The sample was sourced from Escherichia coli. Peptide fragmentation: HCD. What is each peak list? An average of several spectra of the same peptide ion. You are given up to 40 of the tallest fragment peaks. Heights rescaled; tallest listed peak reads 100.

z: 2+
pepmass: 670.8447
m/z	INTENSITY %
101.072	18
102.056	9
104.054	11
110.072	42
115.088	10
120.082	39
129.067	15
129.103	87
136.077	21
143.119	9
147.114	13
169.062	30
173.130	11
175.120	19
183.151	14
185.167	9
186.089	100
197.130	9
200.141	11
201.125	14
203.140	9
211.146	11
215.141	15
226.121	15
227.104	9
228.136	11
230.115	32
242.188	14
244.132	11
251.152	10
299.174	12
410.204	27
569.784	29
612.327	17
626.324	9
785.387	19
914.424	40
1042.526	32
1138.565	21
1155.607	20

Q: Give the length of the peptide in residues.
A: Length: 12 residues.

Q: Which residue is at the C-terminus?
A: Alanine, i.e. A.

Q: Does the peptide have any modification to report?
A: Yes. Modification list: a sodium ion in place of a proton on D8.

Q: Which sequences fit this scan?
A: GQLKEFLDANLA with a sodium ion in place of a proton (+21.982 Da) (unlocalised), almost certain, 99%

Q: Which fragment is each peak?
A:
y2 203.140
y7 785.387
y8 914.424
y9 1042.526
y10 1155.607
b2 186.089
b3 299.174
b10 1138.565
b10²⁺ 569.784
b11²⁺ 626.324
b2-NH3 169.062
internal-NL-CO 200.141
internal-NL 228.136
internal-LK 242.188
Imm-Q 101.072
Imm-E 102.056
Imm-F 120.082

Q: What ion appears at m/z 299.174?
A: The peak at m/z 299.174 is assigned to b3, which represents the first 3 residues (GQL), charge 1+.

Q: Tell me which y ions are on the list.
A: y2, y7, y8, y9 and y10.

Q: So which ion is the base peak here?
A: Identity of m/z 186.089: b2 - the first 2 residues (GQ), charge 1+.